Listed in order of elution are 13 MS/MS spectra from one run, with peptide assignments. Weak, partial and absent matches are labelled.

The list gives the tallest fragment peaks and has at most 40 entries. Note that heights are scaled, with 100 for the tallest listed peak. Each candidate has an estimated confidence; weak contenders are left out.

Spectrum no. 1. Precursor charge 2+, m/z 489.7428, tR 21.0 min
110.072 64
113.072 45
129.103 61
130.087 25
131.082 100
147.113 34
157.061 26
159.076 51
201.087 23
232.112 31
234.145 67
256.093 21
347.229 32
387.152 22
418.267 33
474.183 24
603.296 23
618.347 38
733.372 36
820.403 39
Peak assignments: y1-H2O at 129.103; y1-NH3 at 130.087; a2 at 131.082; y1 at 147.113; b2 at 159.076; int. AE at 201.087; y2 at 234.145; y3 at 347.229; int. DAEA at 387.152; y4 at 418.267; y6 at 618.347; y7 at 733.372; y8 at 820.403
Possible sequences:
1) ASSDAEALSK, 0.99
PTMs: none | Formula: C39H67N11O18 | Precursor mass error: +4.6 ppm | Share of listed intensity explained: 71% | Bond coverage: 7 of 9 | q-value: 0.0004 | From protein: Prothrombin (F2, F7BFJ1) | Residues: 238-247 | Species: Equus caballus

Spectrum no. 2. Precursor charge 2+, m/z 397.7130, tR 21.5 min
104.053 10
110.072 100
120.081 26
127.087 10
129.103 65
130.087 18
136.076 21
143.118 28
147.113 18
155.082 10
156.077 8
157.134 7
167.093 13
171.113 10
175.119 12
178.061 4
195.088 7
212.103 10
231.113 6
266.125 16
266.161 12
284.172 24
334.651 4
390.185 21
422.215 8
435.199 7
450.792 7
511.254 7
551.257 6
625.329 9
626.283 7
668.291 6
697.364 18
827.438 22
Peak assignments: H immonium at 110.072; a2 at 127.087; y1-H2O at 129.103; y1-NH3 at 130.087; y1 at 147.113; b2 at 155.082; b3 at 212.103; y2-H2O at 266.161; y2 at 284.172; b6 at 511.254; y7 at 697.364
Possible sequences:
1) PGGLADHK, 0.99
PTMs: none | Formula: C34H55N11O11 | Precursor mass error: +4.0 ppm | Share of listed intensity explained: 52% | Bond coverage: 5 of 7 | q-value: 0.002 | From protein: Decorin (DCN, O46542) | Residues: 286-293 | Species: Equus caballus

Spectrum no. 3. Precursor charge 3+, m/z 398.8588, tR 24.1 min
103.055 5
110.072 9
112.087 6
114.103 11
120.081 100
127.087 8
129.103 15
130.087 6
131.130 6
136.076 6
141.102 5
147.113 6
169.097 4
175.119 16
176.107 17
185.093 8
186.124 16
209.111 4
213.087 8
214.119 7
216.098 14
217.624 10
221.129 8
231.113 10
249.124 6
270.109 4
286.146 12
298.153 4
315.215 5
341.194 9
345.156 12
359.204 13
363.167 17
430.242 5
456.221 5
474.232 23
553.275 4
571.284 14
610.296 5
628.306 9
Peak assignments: H immonium at 110.072; Y immonium at 136.076; b4++ at 231.113; y5++ at 286.146; b6++ at 363.167; y5-H2O at 553.275; y5 at 571.284
Possible sequences:
1) KTC[Carbamidomethyl]AYTNHTV, 0.50
2) anything else, 0.50

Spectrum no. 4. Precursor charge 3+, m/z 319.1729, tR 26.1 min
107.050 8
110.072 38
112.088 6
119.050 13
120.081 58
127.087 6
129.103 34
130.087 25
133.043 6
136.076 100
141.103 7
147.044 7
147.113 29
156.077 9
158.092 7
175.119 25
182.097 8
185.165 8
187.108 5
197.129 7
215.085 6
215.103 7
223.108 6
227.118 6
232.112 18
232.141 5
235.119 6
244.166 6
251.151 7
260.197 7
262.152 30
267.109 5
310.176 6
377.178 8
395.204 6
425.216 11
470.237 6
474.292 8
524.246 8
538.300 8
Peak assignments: R-NH3 immonium at 112.088; F immonium at 120.081; Y immonium at 136.076; y1-NH3 at 158.092; y1 at 175.119; y2 at 262.152; y3 at 425.216; y4 at 538.300
Possible sequences:
1) AAQFIYSR, 0.98
PTMs: none | Formula: C44H66N12O12 | Precursor mass error: +4.8 ppm | Share of listed intensity explained: 42% | Bond coverage: 4 of 7 | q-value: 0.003 | From protein: HBS1-like protein (HBS1L, A0A9L0RHR0) | Residues: 37-44 | Species: Equus caballus

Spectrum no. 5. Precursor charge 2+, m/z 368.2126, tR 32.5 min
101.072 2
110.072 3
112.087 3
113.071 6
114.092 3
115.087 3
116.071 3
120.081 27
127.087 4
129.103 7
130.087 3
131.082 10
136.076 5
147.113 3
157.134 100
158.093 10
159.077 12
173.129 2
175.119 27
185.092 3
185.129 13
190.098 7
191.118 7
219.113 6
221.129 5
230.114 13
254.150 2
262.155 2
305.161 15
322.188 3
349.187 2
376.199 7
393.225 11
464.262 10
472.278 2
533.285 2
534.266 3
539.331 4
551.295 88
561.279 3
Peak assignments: R-NH3 immonium at 112.087; F immonium at 120.081; int. SA-CO at 131.082; a2 at 157.134; y1-NH3 at 158.093; int. SA at 159.077; y1 at 175.119; b2 at 185.129; int. AF-CO at 191.118; int. AF at 219.113; int. SAA at 230.114; b3-H2O at 254.150; y2-NH3 at 305.161; y2 at 322.188; y3-NH3 at 376.199; y3 at 393.225; y4 at 464.262; y5-H2O at 533.285; y5-NH3 at 534.266; y5 at 551.295
Possible sequences:
1) AISAAFR, 0.99
PTMs: none | Formula: C33H54N10O9 | Precursor mass error: +4.2 ppm | Share of listed intensity explained: 84% | Bond coverage: 5 of 6 | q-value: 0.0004

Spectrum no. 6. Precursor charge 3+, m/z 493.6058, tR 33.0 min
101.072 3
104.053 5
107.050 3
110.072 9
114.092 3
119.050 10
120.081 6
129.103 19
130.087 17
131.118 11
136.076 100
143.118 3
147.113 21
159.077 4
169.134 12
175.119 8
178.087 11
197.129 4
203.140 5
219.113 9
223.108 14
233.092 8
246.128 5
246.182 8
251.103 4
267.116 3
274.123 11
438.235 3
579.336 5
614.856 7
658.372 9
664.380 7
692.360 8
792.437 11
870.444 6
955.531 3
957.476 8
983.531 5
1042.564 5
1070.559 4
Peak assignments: y1-H2O at 129.103; y1-NH3 at 130.087; Y immonium at 136.076; y1 at 147.113; int. SA at 159.077; a2 at 223.108; b2-H2O at 233.092; y2 at 246.182; b2 at 251.103; y12++ at 579.336; y13++ at 614.856; y14++ at 658.372
Possible sequences:
1) YSAAVARGESAGLVK, 0.90
PTMs: none | Formula: C64H107N19O21 | Precursor mass error: +4.5 ppm | Share of listed intensity explained: 54% | Bond coverage: 5 of 14 | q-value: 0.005 | From protein: Inter-alpha-trypsin inhibitor heavy chain 4 (ITIH4, A0A3Q2H3F6) | Residues: 181-195 | Species: Equus caballus

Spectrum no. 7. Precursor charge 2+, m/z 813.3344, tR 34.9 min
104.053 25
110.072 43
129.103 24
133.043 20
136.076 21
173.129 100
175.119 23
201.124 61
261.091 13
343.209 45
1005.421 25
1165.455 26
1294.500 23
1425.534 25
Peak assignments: M immonium at 104.053; C(cam) immonium at 133.043; a2 at 173.129; y1 at 175.119; b2 at 201.124; int. ME at 261.091; y3 at 343.209; y9 at 1005.421; y10 at 1165.455; y11 at 1294.500; y12 at 1425.534
Possible sequences:
1) TVMEC[Carbamidomethyl]DAC[Carbamidomethyl]GMQPAR, 0.90
PTMs: carbamidomethylation on C5 and carbamidomethylation on C8 | Formula: C62H104N20O23S4 | Precursor mass error: +4.7 ppm | Share of listed intensity explained: 82% | Bond coverage: 6 of 13 | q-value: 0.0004 | From protein: Cartilage oligomeric matrix protein (COMP, F6U3D3) | Residues: 70-83 | Species: Equus caballus

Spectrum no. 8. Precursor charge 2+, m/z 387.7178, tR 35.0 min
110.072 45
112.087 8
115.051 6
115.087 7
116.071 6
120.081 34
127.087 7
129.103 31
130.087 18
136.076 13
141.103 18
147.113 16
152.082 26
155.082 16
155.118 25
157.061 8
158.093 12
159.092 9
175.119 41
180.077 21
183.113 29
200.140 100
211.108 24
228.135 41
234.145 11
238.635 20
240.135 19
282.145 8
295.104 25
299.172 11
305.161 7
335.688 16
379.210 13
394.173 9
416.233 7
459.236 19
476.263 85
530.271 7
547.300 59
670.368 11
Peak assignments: R-NH3 immonium at 112.087; F immonium at 120.081; int. PG-CO at 127.087; int. PG at 155.082; y1-NH3 at 158.093; y1 at 175.119; a2 at 200.140; b2-NH3 at 211.108; b2 at 228.135; y4++ at 238.635; b3-NH3 at 282.145; b3 at 299.172; y2-NH3 at 305.161; y3 at 379.210; y4-NH3 at 459.236; y4 at 476.263; y5-NH3 at 530.271; y5 at 547.300
Possible sequences:
1) NLAPGFR, 0.95
PTMs: none | Formula: C35H55N11O9 | Precursor mass error: +3.4 ppm | Share of listed intensity explained: 58% | Bond coverage: 4 of 6 | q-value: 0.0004 | From protein: Thrombospondin-4 (THBS4, F7E0P3) | Residues: 343-349 | Species: Equus caballus

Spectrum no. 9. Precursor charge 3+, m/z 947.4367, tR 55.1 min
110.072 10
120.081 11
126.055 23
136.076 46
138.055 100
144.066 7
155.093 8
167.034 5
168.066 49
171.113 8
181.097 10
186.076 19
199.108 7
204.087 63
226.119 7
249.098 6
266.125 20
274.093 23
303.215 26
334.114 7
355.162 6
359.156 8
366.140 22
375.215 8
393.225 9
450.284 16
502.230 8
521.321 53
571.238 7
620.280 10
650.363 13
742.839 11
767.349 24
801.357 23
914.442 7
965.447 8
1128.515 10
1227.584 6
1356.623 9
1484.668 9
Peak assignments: H immonium at 110.072; F immonium at 120.081; Y immonium at 136.076; int. PT-CO at 171.113; int. PT-H2O at 181.097; int. PT at 199.108; int. QP at 226.119; b2-NH3 at 249.098; b2 at 266.125; y2 at 303.215; int. PQE at 355.162; int. AFR at 375.215; y3 at 450.284; int. PQEF at 502.230; y4 at 521.321; int. PTNEE at 571.238; b5 at 620.280; y5 at 650.363; y12++ at 742.839; b6 at 767.349; y6 at 801.357; y7 at 914.442; b8 at 965.447; b9 at 1128.515; b10 at 1227.584; b11 at 1356.623; y12 at 1484.668
Possible sequences:
1) HQPQEFPTYVEPTNEEIC[Trioxidation]EAFRK, 0.90
PTMs: trioxidation on C18 | Formula: C124H182N32O43S | Precursor mass error: +4.3 ppm | Share of listed intensity explained: 53% | Bond coverage: 13 of 22 | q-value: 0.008 | From protein: Vitamin D-binding protein (GC, F6T0P6) | Residues: 142-164 | Species: Equus caballus

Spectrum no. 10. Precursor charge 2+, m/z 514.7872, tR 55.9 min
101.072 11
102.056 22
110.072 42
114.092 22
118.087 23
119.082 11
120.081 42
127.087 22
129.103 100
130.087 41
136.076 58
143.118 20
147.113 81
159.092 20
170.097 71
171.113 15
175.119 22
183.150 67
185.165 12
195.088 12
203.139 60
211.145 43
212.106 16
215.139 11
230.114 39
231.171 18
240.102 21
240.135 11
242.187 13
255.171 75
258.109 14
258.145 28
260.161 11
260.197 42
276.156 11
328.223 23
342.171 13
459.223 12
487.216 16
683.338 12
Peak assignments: Q immonium at 101.072; E immonium at 102.056; y1 at 118.087; b2-H2O at 212.106; b2 at 230.114; y2 at 231.171; y3 at 328.223; a4 at 459.223; b4 at 487.216; b6-H2O at 683.338
Possible sequences:
1) TQEQLTPLV, 0.90
PTMs: none | Formula: C45H77N11O16 | Precursor mass error: +4.7 ppm | Share of listed intensity explained: 16% | Bond coverage: 5 of 8 | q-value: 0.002 | From protein: Apolipoprotein A-II (APOA2, P83704) | Residues: 45-53 | Species: Equus caballus

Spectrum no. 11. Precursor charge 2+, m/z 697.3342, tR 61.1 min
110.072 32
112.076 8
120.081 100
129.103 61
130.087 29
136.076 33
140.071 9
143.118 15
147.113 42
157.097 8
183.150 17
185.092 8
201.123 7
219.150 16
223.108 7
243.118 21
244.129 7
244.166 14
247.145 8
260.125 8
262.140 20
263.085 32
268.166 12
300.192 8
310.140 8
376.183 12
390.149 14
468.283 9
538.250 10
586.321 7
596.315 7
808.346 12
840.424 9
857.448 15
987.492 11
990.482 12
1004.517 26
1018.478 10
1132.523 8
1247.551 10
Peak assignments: F immonium at 120.081; y1-H2O at 129.103; y1-NH3 at 130.087; y1 at 147.113; int. FV-CO at 219.150; y2-H2O at 244.129; int. FV at 247.145; y2 at 262.140; a2 at 263.085; y3 at 376.183; b3 at 390.149; y5 at 586.321; b6 at 808.346; y7-NH3 at 840.424; y7 at 857.448; y8-NH3 at 987.492; a8 at 990.482; y8 at 1004.517; b8 at 1018.478; b9 at 1132.523; b10 at 1247.551
Possible sequences:
1) C[Pyro-carbamidomethyl]FVFDRPINDK, 0.70
2) anything else, 0.30

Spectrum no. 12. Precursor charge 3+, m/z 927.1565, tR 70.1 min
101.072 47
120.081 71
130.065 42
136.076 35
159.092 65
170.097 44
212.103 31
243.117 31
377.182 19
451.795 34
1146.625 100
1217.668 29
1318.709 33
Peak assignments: Q immonium at 101.072; F immonium at 120.081; Y immonium at 136.076; W immonium at 159.092; int. PN at 212.103; b3 at 377.182; y10 at 1146.625; y11 at 1217.668; y12 at 1318.709
Possible sequences:
1) FTQVTPTSLTAQWTAPNVQLTGYRV, 0.60
2) anything else, 0.40

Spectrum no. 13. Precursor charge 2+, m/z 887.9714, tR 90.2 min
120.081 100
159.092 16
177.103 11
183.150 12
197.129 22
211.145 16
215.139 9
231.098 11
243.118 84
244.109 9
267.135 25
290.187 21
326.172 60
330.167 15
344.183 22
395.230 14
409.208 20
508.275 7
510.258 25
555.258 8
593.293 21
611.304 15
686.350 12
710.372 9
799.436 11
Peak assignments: F immonium at 120.081; W immonium at 159.092; int. IP-CO at 183.150; b2-H2O at 197.129; int. IP at 211.145; b2 at 215.139; int. TE at 231.098; int. WG at 244.109; y2 at 267.135; b3-H2O at 326.172; int. TEV at 330.167; b3 at 344.183; int. IPSP at 395.230; int. PSPID at 510.258; int. PSPIDT at 611.304; b6 at 686.350; b7 at 799.436
Possible sequences:
1) ITEVWGIPSPIDTVFT, 0.85
2) anything else, 0.15
PTMs: none | Formula: C84H127N17O25 | Precursor mass error: +5.3 ppm | Share of listed intensity explained: 68% | Bond coverage: 5 of 15 | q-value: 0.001 | From protein: SMB domain-containing protein (F6VTD3) | Residues: 151-166 | Species: Equus caballus

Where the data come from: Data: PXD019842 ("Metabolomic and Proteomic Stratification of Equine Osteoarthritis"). The sample was obtained from Equus caballus. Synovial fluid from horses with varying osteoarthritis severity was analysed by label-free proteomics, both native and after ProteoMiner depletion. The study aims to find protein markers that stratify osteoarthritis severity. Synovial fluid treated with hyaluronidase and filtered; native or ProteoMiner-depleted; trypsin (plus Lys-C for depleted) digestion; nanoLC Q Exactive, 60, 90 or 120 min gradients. Sample details: material: synovial fluid; extract: ProteoMiner depleted. Digestion enzyme: trypsin. Instrument for these spectra: Q Exactive.